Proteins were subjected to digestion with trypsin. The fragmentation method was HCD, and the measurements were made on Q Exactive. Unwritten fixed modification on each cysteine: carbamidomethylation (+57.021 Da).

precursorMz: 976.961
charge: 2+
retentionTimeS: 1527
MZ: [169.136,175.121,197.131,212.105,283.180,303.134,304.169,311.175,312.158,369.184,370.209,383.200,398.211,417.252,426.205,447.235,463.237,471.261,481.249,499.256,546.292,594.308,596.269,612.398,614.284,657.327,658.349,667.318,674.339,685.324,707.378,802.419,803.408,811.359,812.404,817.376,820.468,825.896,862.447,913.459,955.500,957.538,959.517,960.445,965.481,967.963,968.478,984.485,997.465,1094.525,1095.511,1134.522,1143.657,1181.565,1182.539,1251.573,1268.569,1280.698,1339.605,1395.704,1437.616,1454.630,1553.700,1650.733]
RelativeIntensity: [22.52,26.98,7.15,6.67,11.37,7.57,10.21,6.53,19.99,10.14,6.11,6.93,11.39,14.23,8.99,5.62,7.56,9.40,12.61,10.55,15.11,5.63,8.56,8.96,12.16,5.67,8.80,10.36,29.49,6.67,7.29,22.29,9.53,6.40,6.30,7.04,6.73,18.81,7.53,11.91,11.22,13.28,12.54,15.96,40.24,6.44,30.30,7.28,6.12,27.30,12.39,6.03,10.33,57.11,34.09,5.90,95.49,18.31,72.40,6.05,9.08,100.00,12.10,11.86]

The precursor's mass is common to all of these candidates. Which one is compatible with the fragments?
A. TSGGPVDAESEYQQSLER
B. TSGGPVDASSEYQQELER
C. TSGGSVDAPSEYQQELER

TSGGPVDASSEYQQELER (B).

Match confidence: 99%
What each peak is:
  169.136 PV-CO internal
  175.121 y1
  197.131 PV internal
  212.105 GGP internal
  303.134 b4
  304.169 y2
  311.175 GGPV internal
  312.158 PVD internal
  369.184 GPVD internal
  383.200 PVDA internal
  417.252 y3
  471.261 a6
  481.249 b6-H2O
  499.256 b6
  546.292 y4
  596.269 b7-H2O
  614.284 b7
  657.327 y5-NH3
  667.318 b8-H2O
  674.339 y5
  685.324 b8
  802.419 y6
  817.376 y14-NH3^2
  825.896 y14^2
  965.481 y7
  967.963 precursor-H2O^2
  1094.525 y8
  1181.565 y9
  1251.573 y10-NH3
  1268.569 y10
  1339.605 y11
  1437.616 y12-NH3
  1454.630 y12
  1553.700 y13
  1650.733 y14